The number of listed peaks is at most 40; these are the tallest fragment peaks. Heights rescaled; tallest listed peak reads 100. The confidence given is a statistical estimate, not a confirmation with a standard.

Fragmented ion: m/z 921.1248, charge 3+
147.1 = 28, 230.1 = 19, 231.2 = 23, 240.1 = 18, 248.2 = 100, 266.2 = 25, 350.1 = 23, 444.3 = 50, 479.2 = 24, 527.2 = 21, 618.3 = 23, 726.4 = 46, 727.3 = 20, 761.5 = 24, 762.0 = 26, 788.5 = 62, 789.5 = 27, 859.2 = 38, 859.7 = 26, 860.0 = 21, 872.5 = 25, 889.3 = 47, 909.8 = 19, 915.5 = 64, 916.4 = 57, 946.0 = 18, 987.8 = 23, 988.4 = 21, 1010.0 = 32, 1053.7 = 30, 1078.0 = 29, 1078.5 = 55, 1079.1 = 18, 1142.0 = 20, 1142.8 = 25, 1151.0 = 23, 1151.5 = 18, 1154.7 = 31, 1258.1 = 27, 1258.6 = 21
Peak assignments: y1 at 147.1, y2 at 248.2, y4 at 444.3, y5++ at 266.2, y6 at 618.3, y8 at 788.5, y10 at 1053.7, y10++ at 527.2, y11 at 1154.7, y18++ at 1010.0, y19++ at 1078.5, y20++ at 1142.0, y20+++ at 762.0, y22+++ at 859.2, b3 at 350.1, b4 at 479.2, b4++ at 240.1, b7 at 872.5, b16++ at 987.8, b22++ at 1258.1, y2-H2O at 230.1, y2-NH3 at 231.2, b6-H2O at 726.4, b20-NH3++ or b20-H2O++ at 1151.0, y8 isotope at 789.5
Sequence: ADYEKHKVYAC[+57.0215]E[+14.0157]VTHQGLSSPVTK
How sure: leaning
Could also be: ADYEKHK[+14.0157]VYAC[+57.0215]EVTHQGLSSPVTK (doubtful)

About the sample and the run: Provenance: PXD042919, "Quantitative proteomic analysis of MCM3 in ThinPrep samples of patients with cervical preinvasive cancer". Sample organism: Homo sapiens. Sample details: material: cervical cytology cells (ThinPrep liquid-based sample); method: Orbitrap Fusion Lumos, DDA. Digestion: trypsin. Fragment tolerance: 0.5 m/z.